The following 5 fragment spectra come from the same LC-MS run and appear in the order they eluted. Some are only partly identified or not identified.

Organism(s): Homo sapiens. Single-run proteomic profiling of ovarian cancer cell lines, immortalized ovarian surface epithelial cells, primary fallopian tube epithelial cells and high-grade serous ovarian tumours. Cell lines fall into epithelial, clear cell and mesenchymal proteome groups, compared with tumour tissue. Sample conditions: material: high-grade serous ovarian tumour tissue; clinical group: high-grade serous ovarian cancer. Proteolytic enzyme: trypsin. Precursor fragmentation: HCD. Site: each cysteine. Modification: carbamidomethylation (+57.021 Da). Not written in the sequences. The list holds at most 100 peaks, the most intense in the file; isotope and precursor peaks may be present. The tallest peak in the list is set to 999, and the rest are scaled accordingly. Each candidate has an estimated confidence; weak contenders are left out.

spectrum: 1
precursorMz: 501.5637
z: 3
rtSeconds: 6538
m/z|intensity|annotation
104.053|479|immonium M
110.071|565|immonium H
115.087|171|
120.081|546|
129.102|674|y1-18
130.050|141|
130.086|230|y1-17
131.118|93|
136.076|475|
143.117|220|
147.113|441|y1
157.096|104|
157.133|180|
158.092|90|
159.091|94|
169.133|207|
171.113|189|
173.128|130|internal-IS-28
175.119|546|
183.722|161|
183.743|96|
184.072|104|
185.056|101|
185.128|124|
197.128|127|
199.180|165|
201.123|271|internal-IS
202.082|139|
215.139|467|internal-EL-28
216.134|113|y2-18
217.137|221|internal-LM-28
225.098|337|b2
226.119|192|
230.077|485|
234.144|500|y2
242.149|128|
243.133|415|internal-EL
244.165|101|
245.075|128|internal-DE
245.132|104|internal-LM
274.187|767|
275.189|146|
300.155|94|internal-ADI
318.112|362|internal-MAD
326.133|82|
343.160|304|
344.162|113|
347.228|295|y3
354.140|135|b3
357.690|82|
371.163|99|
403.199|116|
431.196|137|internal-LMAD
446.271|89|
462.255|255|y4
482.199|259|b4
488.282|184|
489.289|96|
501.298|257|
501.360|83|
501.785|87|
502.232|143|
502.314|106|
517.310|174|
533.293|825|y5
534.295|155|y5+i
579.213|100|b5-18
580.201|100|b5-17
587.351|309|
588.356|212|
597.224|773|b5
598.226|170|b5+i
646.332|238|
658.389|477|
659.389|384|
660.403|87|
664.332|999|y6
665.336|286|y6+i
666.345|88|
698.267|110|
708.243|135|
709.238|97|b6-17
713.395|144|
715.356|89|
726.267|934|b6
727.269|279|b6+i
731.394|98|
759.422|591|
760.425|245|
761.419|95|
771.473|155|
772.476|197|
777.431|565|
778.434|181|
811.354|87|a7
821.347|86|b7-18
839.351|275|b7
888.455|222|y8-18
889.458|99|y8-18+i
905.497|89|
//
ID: HSEQDELMADISK
Estimated probability: 70%
Also possible: HSEQN(deam)ELMADISK, 20%

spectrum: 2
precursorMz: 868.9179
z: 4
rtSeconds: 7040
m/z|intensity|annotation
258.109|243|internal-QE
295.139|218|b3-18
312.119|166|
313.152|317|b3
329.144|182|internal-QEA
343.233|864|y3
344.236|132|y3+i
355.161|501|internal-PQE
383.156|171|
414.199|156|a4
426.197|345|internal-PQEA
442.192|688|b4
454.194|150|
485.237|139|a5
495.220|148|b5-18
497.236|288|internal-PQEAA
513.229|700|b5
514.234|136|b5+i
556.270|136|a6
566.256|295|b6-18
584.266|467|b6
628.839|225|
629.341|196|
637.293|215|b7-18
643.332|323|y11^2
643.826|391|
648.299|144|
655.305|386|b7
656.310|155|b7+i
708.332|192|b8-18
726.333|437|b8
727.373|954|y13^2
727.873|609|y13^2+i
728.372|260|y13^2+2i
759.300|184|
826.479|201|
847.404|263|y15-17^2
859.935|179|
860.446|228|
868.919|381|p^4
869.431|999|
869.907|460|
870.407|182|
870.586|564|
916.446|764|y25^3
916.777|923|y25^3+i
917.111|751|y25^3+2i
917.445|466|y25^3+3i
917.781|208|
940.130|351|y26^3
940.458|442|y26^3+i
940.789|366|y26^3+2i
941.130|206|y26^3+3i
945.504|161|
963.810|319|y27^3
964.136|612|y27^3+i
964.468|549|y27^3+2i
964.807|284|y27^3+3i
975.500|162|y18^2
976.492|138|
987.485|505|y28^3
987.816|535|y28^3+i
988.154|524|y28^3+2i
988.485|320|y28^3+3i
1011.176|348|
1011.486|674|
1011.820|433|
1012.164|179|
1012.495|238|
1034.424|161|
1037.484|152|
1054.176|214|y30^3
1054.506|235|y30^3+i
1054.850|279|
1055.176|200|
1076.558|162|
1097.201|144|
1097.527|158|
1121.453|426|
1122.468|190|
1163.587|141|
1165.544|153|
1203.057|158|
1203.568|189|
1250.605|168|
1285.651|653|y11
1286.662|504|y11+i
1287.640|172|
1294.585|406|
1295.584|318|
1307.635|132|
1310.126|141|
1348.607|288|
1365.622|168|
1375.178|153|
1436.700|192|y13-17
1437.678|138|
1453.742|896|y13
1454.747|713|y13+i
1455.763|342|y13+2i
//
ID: SPQEAAAAPGTREPCPAAQEPAPSEDRNPFPVK
Estimated probability: 99%
PTMs: only the fixed ones | Formula: C148H230N44O51S | Calculated monoisotopic mass: 3471.6477 Da

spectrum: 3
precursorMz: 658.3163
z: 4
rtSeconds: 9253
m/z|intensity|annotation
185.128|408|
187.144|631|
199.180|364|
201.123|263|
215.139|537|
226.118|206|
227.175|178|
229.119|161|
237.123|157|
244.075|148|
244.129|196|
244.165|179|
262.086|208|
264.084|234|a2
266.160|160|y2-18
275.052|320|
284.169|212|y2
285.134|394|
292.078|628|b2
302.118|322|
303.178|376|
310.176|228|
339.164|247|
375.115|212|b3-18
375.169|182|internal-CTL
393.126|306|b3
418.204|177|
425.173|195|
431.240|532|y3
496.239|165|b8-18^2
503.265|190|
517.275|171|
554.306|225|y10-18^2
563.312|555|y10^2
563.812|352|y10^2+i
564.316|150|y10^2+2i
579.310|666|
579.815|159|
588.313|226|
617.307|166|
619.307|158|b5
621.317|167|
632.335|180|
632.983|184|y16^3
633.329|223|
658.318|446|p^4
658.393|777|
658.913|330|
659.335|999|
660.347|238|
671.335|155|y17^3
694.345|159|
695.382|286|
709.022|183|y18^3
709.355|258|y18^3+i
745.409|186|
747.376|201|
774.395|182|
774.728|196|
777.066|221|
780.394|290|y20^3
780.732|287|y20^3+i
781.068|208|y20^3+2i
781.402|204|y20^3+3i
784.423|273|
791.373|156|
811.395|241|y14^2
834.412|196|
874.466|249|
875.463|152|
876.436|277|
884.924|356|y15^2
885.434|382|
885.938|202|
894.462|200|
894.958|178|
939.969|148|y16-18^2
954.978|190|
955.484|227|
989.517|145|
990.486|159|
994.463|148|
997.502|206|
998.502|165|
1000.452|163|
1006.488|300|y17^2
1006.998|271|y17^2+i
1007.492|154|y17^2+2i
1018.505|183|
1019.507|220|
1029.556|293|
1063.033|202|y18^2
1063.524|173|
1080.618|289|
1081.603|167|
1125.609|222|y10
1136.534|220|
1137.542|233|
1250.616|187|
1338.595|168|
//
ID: MCTLIDKFDEHDGPVRGIDFHK
Estimated probability: 99%
PTMs: only the fixed ones | Formula: C115H176N32O35S2 | Calculated monoisotopic mass: 2629.2417 Da

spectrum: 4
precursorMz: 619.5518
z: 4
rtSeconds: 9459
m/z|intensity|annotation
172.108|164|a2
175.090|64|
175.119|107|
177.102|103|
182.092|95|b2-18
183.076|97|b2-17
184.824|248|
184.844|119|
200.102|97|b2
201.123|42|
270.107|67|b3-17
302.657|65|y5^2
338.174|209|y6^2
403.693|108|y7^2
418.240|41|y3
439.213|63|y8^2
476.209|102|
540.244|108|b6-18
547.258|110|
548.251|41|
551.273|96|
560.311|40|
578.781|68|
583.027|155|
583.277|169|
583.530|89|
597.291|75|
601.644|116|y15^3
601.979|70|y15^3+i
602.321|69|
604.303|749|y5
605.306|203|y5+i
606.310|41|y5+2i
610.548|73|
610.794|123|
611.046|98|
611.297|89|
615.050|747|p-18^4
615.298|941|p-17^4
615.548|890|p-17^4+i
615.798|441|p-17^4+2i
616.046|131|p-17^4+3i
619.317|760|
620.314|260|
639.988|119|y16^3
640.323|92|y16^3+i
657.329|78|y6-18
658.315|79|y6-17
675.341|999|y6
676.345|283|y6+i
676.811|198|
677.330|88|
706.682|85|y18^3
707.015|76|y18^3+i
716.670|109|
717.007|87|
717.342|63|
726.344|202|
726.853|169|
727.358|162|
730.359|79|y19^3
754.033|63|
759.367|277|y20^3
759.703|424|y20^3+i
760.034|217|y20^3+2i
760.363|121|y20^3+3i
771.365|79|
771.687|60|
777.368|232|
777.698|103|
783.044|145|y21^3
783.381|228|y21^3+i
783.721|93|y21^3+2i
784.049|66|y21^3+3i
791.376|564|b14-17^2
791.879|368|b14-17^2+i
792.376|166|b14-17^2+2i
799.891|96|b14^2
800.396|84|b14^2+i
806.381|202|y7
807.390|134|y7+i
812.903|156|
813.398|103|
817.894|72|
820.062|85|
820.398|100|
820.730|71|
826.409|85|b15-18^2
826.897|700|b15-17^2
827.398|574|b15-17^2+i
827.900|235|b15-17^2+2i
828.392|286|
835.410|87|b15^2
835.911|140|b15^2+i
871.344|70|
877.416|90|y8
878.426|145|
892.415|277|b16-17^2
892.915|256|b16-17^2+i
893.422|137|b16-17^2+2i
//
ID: QASAAEDRIRELEEAMAGERDK
Estimated probability: 99%
PTMs: none | Formula: C99H167N33O39S | Calculated monoisotopic mass: 2474.1820 Da

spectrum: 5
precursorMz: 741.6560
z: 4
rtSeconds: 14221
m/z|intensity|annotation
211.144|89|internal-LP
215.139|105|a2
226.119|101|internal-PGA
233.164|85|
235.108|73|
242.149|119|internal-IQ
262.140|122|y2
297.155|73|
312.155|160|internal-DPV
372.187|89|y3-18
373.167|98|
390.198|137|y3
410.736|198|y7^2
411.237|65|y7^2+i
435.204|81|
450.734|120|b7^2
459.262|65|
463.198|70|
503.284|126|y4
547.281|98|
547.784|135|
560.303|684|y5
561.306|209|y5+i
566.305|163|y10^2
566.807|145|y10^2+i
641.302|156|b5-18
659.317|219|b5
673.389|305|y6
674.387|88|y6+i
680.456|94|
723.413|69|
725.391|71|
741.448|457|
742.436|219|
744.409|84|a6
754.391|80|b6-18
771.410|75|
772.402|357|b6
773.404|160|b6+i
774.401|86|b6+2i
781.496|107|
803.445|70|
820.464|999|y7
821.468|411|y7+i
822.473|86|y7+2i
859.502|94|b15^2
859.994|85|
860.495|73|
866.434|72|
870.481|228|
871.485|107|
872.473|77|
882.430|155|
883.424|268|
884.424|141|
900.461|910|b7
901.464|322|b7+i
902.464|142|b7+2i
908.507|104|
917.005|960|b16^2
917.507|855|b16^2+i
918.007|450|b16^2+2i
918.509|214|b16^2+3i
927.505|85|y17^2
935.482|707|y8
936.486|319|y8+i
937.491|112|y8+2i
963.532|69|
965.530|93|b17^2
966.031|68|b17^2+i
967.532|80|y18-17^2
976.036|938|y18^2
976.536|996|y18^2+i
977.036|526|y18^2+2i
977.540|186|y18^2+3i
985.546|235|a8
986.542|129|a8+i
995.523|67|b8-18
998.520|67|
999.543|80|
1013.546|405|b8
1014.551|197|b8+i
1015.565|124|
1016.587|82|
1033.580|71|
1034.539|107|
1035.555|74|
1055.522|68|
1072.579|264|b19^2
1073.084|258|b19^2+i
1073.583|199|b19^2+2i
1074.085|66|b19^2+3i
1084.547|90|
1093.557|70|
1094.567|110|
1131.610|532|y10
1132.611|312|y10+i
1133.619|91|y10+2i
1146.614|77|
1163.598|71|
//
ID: ELREMIQLPGARPILDPVDFLGLQDK
Estimated probability: 99%
PTMs: none | Formula: C133H219N35O39S | Calculated monoisotopic mass: 2962.5950 Da